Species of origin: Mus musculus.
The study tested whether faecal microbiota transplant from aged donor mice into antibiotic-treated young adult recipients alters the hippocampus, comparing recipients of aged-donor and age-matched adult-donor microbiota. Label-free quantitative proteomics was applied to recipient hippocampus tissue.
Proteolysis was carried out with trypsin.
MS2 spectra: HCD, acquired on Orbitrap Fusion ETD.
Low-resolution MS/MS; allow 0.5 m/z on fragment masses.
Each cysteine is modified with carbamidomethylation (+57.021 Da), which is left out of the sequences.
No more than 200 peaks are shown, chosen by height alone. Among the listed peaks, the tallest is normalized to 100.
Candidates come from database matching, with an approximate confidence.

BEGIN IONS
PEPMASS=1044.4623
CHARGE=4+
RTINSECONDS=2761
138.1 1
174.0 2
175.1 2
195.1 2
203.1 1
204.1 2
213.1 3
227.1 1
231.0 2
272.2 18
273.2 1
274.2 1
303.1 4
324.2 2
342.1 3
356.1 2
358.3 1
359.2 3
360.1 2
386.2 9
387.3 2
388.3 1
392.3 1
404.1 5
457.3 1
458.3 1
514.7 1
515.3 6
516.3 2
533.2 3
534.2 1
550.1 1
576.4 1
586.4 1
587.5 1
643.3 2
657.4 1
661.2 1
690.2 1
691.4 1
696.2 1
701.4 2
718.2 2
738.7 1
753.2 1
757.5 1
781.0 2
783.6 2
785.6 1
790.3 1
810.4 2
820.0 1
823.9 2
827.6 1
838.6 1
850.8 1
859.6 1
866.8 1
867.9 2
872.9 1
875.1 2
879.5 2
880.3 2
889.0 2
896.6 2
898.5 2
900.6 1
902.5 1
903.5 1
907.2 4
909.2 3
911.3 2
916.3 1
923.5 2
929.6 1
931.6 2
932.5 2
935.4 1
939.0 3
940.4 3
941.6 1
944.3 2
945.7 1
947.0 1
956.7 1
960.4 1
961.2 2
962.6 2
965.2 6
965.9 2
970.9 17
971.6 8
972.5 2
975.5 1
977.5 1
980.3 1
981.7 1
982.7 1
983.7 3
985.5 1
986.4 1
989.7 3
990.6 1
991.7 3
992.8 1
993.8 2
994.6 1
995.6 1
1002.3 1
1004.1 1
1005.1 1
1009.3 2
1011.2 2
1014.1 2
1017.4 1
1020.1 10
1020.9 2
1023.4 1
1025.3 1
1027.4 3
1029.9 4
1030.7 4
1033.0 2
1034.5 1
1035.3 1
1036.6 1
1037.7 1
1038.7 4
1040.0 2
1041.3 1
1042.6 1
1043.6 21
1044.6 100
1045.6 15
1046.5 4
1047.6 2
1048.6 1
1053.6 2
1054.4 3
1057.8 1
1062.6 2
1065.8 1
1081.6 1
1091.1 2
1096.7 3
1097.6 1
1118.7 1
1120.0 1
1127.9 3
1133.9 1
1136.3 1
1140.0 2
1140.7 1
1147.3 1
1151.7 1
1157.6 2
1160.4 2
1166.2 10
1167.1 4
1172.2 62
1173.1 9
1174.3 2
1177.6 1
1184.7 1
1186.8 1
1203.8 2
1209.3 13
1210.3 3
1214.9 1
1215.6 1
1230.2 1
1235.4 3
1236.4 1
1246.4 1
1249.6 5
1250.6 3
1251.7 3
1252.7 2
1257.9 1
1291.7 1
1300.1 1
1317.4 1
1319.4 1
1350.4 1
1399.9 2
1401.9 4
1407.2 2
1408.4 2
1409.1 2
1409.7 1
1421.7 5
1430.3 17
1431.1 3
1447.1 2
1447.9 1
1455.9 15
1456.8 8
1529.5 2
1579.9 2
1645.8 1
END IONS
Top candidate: [+43.0058]-METEQPEETFPNTETNGEFGKRPAEDMEEEQAFKR (prob. 0.60)
Observed mass: 4173.820 Da
Fragment annotation: 303.1 [y2], 907.2 [y7], 970.9 [y25+++], 1166.2 [y30-NH3+++ or y30-H2O+++], 1172.2 [y30+++], 1455.9 [y25++]